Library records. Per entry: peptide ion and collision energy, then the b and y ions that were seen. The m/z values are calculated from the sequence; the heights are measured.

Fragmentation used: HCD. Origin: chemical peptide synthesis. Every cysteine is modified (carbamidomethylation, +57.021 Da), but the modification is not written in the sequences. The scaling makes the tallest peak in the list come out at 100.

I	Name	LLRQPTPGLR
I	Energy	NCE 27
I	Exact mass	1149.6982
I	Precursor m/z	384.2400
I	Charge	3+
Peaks
'175.119' '13' [y1]
'221.642' '10' [y4 2+]
'227.175' '3' [b2]
'256.171' '6' [b4 2+]
'288.203' '2' [y2]
'304.698' '6' [b5 2+]
'345.224' '9' [y3]
'355.221' '7' [b6 2+]
'383.277' '5' [b3]
'384.722' '4' [y7 2+]
'432.259' '1' [b8 2+]
'442.277' '100' [y4]
'462.772' '18' [y8 2+]
'511.335' '23' [b4]
'519.314' '11' [y9 2+]
'543.325' '4' [y5]
'640.378' '2' [y6]
'709.436' '3' [b6]

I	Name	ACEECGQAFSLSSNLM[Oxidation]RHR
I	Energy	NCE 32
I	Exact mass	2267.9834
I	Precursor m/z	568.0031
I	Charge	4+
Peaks
'175.119' '14' [y1]
'232.075' '12' [b2]
'312.178' '3' [y2]
'361.118' '6' [b3]
'377.201' '1' [y9 3+]
'421.724' '1' [y6 2+]
'455.235' '4' [y11 3+]
'465.240' '7' [y7 2+]
'490.160' '10' [b4]
'508.756' '35' [y8 2+]
'565.298' '34' [y9 2+]
'608.814' '100' [y10 2+]
'650.191' '9' [b5]
'682.349' '66' [y11 2+]
'707.212' '4' [b6]
'717.867' '46' [y12 2+]
'781.896' '3' [y13 2+]
'810.407' '5' [y14 2+]
'835.271' '10' [b7]
'842.441' '3' [y6]
'906.308' '9' [b8]

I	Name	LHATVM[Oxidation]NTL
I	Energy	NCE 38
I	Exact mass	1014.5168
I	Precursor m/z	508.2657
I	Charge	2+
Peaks
'132.102' '72' [y1]
'233.150' '21' [y2]
'251.150' '100' [b2]
'322.187' '45' [b3]
'423.235' '17' [b4]
'522.303' '41' [b5]
'669.339' '14' [b6]

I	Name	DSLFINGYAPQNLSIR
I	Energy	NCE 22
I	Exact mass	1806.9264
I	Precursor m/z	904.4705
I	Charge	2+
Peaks
'316.150' '19' [b3]
'375.235' '16' [y3]
'463.219' '38' [b4]
'576.303' '27' [b5]
'746.899' '15' [y13 2+]
'803.441' '8' [y14 2+]
'827.473' '100' [y7]
'898.510' '65' [y8]
'910.430' '13' [b8]
'981.468' '22' [b9]
'1061.574' '12' [y9]
'1118.595' '51' [y10]
'1232.638' '85' [y11]
'1345.722' '29' [y12]